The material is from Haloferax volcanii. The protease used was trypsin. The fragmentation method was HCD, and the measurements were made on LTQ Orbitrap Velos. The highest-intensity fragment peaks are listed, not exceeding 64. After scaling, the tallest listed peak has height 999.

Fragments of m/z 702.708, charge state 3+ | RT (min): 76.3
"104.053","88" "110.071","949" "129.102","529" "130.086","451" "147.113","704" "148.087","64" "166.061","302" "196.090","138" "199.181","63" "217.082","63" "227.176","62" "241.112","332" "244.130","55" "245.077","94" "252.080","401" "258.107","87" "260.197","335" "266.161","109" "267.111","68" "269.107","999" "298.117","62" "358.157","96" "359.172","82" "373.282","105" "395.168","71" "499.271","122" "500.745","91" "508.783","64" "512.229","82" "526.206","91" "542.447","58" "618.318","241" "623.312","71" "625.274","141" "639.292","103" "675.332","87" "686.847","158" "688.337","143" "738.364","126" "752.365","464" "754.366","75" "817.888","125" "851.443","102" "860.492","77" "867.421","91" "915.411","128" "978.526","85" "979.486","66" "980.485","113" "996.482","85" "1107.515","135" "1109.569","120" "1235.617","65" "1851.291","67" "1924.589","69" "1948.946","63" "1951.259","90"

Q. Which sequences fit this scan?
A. MHKDELLELHEQMVIIK (prob. 0.99)

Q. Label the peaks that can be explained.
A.
- b2, 269.11
- imm. H, 110.07
- y1, 147.11
- y1-18, 129.10
- b12^2, 752.37
- y1-17, 130.09
- y2, 260.20
- a2, 241.11
- b11^2, 688.34
- b13^2, 817.89
- b9, 1109.57
- internal HK, 266.16
- y3, 373.28
- internal DE, 245.08
- internal HEQM, 526.21
- b14^2, 867.42
- imm. M, 104.05
- internal EQ, 258.11
- b8, 996.48
- internal QMV, 359.17
- b4, 512.23
- y7, 860.49
- internal HEQ, 395.17
- internal HE, 267.11
- internal LL-28, 199.18
- internal DE-28, 217.08
- internal LL, 227.18
- internal KD, 244.13

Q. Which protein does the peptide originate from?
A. Metal-binding protein (FQA18_15175, A0A558G7V1), residues 1 to 17.